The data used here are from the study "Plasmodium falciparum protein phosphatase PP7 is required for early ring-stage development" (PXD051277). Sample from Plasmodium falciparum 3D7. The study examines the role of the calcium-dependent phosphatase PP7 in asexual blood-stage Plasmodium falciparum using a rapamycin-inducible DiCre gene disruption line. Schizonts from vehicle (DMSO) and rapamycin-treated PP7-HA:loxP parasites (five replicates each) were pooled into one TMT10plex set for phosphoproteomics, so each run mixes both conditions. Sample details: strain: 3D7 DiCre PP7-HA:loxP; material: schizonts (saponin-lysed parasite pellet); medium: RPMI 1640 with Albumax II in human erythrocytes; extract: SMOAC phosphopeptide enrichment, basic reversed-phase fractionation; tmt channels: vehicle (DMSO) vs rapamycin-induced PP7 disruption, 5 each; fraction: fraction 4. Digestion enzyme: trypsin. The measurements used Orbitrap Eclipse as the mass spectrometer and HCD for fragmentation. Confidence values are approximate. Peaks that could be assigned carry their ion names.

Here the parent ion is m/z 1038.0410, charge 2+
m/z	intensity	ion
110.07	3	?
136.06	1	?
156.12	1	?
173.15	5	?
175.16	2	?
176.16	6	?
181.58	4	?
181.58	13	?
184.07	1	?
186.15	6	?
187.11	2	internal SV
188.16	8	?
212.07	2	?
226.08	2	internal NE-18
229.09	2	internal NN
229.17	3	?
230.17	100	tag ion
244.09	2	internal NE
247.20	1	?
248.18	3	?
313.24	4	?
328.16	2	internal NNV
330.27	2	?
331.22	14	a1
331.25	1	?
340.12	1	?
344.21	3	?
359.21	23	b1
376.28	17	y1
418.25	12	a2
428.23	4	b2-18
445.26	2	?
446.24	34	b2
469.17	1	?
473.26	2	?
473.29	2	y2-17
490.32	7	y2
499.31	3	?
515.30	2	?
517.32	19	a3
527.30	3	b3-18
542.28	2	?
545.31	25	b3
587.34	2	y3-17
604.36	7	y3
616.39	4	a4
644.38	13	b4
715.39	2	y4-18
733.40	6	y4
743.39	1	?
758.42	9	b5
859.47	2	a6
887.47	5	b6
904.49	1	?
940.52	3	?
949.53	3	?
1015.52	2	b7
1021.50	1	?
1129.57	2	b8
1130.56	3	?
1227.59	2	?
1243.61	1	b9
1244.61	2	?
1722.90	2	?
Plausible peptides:
1) (+229.16)-ESVVNEQNNVENNK(+229.16) - very strong
Theoretical neutral mass: 2074.0697 Da; Explained intensity: 76%; Backbone bonds with an ion: 13 of 13; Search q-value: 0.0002; Order taken from the database: none